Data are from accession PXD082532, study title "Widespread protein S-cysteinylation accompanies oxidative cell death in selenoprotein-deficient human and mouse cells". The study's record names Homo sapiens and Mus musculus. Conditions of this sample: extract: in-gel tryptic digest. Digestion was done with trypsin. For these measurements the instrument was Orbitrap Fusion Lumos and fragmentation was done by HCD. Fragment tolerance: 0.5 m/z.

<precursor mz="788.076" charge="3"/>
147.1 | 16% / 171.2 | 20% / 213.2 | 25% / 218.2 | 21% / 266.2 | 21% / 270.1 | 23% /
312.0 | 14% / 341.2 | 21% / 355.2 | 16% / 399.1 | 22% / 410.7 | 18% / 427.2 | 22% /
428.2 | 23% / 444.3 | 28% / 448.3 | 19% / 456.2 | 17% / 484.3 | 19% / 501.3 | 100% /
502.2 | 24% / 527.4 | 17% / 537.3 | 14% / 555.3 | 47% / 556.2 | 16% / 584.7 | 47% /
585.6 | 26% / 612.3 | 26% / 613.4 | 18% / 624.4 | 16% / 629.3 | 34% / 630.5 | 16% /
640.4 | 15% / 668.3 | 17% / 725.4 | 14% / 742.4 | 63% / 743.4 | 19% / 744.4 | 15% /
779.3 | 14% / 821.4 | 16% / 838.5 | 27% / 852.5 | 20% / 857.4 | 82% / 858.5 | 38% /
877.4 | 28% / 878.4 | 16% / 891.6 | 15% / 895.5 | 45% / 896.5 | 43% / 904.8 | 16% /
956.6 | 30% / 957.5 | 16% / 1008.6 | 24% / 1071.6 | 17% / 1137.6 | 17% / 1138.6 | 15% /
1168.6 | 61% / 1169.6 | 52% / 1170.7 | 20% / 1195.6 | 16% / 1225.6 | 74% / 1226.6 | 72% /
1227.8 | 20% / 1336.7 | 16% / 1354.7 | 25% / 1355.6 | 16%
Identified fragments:
147.1  y1+
218.2  y2+
444.3  y4+
501.3  y5+
629.3  y6+
742.4  y7+
857.4  y8+
956.6  y9+
1071.6  y10+
1168.6  y11+
584.7  y11++
1225.6  y12+
1354.7  y13+
904.8  y18++
341.2  b3+
171.2  b3++
456.2  b4+
555.3  b5+
838.5  b8+
895.5  b9+
448.3  b9++
1008.6  b10+
1137.6  b11+
427.2  y4-NH3+
484.3  y5-NH3+
1336.7  y13-H2O+
266.2  b2-H2O+
537.3  b5-H2O+
821.4  b8-NH3+
877.4  b9-H2O+
527.4  a5+
624.4  a6+
725.4  y7-NH3+ or y14-H2O++
502.2  y5+ isotope
556.2  b5+ isotope
743.4  y7+ isotope
858.5  y8+ isotope
957.5  y9+ isotope
1138.6  b11+ isotope
1169.6  y11+ isotope
1355.6  y13+ isotope
First choice: [Acetyl]-IKGDVPSVGLEGPDVDLQGPEAK
Estimated confidence: highly likely, 85%
Not ruled out: none
Modified residues: acetylation on the N-terminus
Molecular formula: C103H168N26O37
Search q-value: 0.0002
Source protein: Neuroblast differentiation-associated protein AHNAK (AHNAK, Q09666)
Organism: Homo sapiens
Precursor neutral mass: 2361.206 Da
Order not fixed by the main ion series: I1-G3, P6-V8, P20-E21